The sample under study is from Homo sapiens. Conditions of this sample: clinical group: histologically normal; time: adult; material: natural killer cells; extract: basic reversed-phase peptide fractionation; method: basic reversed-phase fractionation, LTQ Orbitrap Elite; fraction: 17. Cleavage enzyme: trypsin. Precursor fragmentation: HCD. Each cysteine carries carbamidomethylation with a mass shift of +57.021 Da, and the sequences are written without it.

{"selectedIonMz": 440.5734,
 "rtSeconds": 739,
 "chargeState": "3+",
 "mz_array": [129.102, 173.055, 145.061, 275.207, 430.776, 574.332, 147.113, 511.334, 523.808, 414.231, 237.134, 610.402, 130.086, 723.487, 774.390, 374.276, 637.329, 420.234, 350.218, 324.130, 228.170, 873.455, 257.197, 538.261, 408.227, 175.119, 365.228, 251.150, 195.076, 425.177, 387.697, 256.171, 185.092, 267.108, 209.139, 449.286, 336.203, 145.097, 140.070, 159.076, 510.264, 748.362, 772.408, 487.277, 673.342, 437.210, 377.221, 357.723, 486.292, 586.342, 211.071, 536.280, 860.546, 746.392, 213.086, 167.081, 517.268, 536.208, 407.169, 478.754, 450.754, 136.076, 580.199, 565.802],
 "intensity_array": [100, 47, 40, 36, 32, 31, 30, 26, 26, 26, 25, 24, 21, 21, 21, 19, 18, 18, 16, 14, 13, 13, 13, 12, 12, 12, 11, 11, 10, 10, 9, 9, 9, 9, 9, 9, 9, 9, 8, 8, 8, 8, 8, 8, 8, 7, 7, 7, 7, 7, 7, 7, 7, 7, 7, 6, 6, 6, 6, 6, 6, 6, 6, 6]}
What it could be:
1) [Carbamyl]-ETGEHLVHVKK (99%)
Modified residues: carbamylation on the N-terminus | Chemical formula: C57H94N18O18 | Precursor error: -0.7 ppm | Matched intensity: 60% | Backbone bonds with an ion: 9 of 10 | Source protein: Filamin-A (FLNA, P21333) | Protein's organism: Homo sapiens | Neutral mass: 1318.698 Da | Stretches of unproven order: G3-E4
Interpreted peaks: y1-H2O at 129.102; y1-NH3 at 130.086; a1 at 145.061; y1 at 147.113; b1 at 173.055; y4^2 at 256.171; y2-H2O at 257.197; y2 at 275.207; internal GEH at 324.130; internal VHV at 336.203; internal HLV at 350.218; internal HVK at 365.228; y3 at 374.276; internal TGEH at 425.177; y7^2 at 430.776; internal GEHL at 437.210; internal LVHV at 449.286; y8-H2O^2 at 486.292; internal HLVH at 487.277; y4 at 511.334; y9^2 at 523.808; y10^2 at 574.332; y5 at 610.402; y6 at 723.487; y7 at 860.546